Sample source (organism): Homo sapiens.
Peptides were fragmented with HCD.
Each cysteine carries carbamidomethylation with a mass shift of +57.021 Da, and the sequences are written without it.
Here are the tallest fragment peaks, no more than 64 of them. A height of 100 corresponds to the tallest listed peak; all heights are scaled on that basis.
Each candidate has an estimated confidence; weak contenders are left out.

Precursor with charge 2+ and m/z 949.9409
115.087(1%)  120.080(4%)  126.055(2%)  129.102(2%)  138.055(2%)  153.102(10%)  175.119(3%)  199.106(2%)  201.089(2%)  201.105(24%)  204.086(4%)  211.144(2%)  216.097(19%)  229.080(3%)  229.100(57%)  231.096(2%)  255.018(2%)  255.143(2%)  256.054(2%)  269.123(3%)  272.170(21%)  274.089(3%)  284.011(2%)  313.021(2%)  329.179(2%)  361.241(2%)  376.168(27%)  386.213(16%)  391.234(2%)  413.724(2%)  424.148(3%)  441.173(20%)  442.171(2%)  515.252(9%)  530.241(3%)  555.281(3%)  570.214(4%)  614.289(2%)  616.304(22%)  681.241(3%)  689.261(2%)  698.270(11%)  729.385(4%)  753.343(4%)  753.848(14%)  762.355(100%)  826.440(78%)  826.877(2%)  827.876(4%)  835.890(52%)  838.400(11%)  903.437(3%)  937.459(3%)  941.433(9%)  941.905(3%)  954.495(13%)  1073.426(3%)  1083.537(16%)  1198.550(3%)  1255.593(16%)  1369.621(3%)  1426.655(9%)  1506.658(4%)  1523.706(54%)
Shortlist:
1) PMFPGNGDEQPLTENPR: almost certain, 99%
PTMs: none
Elemental formula: C81H123N23O28S
Calculated monoisotopic mass: 1897.8629 Da
Precursor error: +2.3 ppm
Share of listed intensity explained: 82%
From protein: Pro-opiomelanocortin (POMC, P01189)
Protein positions: 59-75
Taxon: Homo sapiens
Fragment annotation:
175.119 y1
272.170 y2
386.213 y3
515.252 y4
616.304 y5
729.385 y6
826.440 y7
954.495 y8
1083.537 y9
1255.593 y11
1369.621 y12
1426.655 y13
1523.706 y14
762.355 y14 2+
835.890 y15 2+
229.100 b2
376.168 b3
530.241 b5
1073.426 b10
255.143 y2-NH3
753.343 y14-H2O 2+
753.848 y14-NH3 2+
826.877 y15-H2O 2+
201.105 a2
211.144 internal-PL
231.096 internal-TE
269.123 internal-PGN
441.173 internal-PGNGD
570.214 internal-PGNGDE
120.080 imm(F)